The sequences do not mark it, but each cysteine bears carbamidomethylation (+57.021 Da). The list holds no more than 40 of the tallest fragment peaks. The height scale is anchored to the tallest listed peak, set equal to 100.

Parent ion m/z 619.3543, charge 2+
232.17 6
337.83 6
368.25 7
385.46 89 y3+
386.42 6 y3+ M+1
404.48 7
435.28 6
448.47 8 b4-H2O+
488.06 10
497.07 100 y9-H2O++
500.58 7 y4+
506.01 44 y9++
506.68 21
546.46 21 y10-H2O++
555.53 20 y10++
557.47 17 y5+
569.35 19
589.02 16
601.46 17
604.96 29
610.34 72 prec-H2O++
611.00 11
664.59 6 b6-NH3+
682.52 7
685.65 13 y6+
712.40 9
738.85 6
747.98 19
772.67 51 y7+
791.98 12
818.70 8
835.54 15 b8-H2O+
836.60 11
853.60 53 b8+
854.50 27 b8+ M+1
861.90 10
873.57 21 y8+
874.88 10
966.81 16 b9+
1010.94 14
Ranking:
- KVHTSKGDLPR, confident
Modifications: none
Calculated mass: 1236.6939 Da
Bonds covered: 9 of 10
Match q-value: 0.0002
Protein match: Lamina-associated polypeptide 2, isoform alpha (TMPO, P42166)
Position in protein: 243-253
Species: Homo sapiens
Order not shown by the fragments: P10-R11

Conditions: This one is from Homo sapiens. The sample: strain: MCF-7; material: cells; extract: immunoprecipitate, in-gel trypsin digest. Digest: trypsin. Fragment masses are of low resolution, good to about 0.5 m/z.